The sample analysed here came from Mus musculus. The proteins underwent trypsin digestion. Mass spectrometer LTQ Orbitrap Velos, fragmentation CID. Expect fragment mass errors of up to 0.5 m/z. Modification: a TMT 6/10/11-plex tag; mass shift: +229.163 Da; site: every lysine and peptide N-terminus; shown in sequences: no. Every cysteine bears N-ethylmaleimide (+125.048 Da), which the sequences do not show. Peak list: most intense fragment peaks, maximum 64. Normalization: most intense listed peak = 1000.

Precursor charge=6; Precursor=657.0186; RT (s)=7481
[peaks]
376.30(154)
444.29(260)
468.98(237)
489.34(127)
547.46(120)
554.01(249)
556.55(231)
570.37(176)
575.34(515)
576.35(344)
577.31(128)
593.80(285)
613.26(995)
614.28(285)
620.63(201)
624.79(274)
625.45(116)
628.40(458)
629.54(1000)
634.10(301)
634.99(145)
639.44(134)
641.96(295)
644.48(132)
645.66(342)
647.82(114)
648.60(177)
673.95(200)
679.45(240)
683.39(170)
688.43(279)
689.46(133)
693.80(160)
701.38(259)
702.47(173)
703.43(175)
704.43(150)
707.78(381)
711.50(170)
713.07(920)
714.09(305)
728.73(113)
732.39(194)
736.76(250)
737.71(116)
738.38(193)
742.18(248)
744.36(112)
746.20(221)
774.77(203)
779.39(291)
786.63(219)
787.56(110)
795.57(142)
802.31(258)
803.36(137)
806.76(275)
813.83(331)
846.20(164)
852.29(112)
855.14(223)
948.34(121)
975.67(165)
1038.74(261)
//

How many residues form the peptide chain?
It has 34 residues.

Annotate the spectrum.
y4 444.29 | y5 575.34 | y6 688.43 | y12^2+ 634.10 | b5 802.31 | b10^2+ 648.60 | b13^2+ 855.14 | b9^2+ or b14^3+ 613.26 | b11^2+ or b17^3+ 713.07 | y6 isotope 689.46 | b5 isotope 803.36

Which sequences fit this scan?
  NETLDATHLAEFHQIEGVIADHGLTLGHLMGVLR: 99%